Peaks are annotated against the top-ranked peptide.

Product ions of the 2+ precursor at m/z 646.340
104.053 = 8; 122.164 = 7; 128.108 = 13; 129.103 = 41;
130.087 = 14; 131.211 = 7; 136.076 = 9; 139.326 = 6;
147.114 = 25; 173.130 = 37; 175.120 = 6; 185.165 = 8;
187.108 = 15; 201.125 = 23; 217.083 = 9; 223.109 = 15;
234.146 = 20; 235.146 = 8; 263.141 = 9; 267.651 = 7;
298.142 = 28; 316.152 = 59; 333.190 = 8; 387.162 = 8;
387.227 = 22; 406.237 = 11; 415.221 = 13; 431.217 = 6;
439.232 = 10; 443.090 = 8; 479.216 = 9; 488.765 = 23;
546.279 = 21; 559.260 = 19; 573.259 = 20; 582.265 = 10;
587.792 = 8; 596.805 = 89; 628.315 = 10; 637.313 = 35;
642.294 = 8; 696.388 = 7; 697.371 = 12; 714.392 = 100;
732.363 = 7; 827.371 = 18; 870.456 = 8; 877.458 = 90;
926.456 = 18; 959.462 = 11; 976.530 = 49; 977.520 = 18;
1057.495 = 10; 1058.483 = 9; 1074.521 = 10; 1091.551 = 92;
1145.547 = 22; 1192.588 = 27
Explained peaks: 147.11 (y1 +K), 714.39 (y6), 877.46 (y7 +Y), 439.23 (y7++), 976.53 (y8 +V), 488.77 (y8++), 1091.55 (y9 +D), 546.28 (y9++), 596.81 (y10++ +T), 201.13 (b2 +VT), 316.15 (b3 +D), 415.22 (b4 +V), 129.10 (y1-H2O), 130.09 (y1-NH3), 696.39 (y6-H2O), 697.37 (y6-NH3), 1074.52 (y9-NH3), 298.14 (b3-H2O), 173.13 (a2), 387.23 (a4), 217.08 (internal TD), 235.15 (internal VY-CO), 263.14 (internal VY), 479.22 (internal TDVY), 136.08 (immonium Y)
Candidate sequences: {"VTDVYPRANEK": "firm, 99%"}
Mods: none; Backbone bonds with an ion: 6 of 10; Protein match: Transcription termination/antitermination protein NusA (nusA, A0A8S0X0F1); Residues: 292-302; Species: Acididesulfobacillus acetoxydans; Precursor neutral mass: 1290.665 Da; Residues the ladder does not order: P6-E10

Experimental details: Source species: Acididesulfobacillus acetoxydans. Sample details: strain: DSM 29876; material: cells; medium: anoxic basal medium with glycerol and yeast extract; time: mid-exponential phase; treatment: sulfate as electron acceptor (20 mM sulfate). The proteins underwent trypsin digestion. Note that the data were acquired on Orbitrap Exploris 480 with HCD fragmentation.